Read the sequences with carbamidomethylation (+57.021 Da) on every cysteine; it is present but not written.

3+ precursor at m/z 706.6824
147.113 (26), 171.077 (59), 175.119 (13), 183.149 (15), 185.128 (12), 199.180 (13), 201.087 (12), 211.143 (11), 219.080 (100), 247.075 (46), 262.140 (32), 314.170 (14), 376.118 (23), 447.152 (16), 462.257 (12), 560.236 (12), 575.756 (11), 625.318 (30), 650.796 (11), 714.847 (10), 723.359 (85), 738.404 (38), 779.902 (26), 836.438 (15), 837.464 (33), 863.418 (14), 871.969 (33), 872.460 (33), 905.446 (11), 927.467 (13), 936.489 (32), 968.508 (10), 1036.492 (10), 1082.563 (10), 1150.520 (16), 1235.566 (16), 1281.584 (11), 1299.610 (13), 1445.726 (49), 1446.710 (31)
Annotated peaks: no ion series assigned
Best hit: unassigned
Measured neutral mass: 2117.025 Da

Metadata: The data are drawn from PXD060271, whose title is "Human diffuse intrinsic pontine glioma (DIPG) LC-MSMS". The specimen is from Homo sapiens. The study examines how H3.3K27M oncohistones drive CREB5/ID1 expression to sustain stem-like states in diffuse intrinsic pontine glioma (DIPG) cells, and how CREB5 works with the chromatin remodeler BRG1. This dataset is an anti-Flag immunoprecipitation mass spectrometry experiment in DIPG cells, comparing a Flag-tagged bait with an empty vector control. Proteolytic enzyme: trypsin. Fragmentation by HCD; spectra measured on Q Exactive HF.